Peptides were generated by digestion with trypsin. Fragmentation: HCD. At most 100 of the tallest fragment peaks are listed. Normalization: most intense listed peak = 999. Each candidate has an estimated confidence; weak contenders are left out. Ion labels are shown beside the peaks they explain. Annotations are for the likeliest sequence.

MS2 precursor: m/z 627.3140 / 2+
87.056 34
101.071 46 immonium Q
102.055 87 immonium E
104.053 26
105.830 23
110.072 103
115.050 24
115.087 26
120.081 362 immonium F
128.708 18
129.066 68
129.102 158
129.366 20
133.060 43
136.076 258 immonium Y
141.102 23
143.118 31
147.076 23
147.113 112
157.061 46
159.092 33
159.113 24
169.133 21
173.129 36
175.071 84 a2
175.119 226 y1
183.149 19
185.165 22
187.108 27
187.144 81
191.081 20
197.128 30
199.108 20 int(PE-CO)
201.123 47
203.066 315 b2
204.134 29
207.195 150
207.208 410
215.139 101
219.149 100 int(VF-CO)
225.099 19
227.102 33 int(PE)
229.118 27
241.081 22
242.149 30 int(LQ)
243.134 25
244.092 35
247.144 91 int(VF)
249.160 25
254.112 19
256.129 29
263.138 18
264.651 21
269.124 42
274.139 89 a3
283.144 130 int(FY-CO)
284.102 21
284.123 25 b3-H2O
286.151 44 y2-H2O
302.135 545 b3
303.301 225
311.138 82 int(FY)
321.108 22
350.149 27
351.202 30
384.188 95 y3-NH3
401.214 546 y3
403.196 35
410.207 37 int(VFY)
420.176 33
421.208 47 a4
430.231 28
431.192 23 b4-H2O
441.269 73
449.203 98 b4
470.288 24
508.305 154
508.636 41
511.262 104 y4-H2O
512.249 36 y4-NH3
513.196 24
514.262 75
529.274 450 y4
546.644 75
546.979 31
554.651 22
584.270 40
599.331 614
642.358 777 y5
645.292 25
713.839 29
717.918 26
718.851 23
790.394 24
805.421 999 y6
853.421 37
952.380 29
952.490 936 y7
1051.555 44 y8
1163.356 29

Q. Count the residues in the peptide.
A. 10 residues long.

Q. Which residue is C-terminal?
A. Arginine, written R.

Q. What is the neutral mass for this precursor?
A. 1252.613 Da, found by subtracting 1.00728 from the m/z and multiplying the difference by 2.

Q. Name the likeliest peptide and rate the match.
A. SDVFYLQPER
Confidence: confident

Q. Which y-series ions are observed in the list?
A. y1, y3, y4, y5, y6, y7 and y8.

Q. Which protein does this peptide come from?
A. Zinc finger MYM-type protein 4 (Zmym4, A2A791), residues 1489 to 1498.